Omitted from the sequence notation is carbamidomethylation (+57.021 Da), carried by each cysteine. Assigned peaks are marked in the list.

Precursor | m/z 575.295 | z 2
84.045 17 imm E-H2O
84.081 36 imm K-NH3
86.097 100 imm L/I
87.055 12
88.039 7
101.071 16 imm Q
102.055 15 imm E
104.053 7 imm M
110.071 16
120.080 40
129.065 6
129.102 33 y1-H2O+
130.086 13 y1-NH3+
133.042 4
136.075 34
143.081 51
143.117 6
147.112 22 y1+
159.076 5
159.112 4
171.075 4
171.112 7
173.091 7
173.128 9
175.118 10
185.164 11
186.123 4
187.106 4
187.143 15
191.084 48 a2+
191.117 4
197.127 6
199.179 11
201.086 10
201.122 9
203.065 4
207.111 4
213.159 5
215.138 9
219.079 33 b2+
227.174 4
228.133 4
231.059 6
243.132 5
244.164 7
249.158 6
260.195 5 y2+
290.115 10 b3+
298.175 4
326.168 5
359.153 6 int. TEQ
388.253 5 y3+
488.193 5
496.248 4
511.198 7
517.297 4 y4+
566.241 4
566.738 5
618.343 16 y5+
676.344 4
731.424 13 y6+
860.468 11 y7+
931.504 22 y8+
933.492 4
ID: SMAELTEQLK [0.99]
PTMs: none
Theoretical neutral mass: 1148.5747 Da
Matched intensity: 52%
Cleavages seen: 8 of 9
Taxon: Sparus aurata
Order taken from the database: S1-M2

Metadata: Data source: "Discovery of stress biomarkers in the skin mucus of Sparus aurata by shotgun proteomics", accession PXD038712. Source organism: Sparus aurata. Recorded for this sample: material: skin mucus; treatment: repeated net-handling. The protease used was trypsin. These spectra were measured on Q Exactive.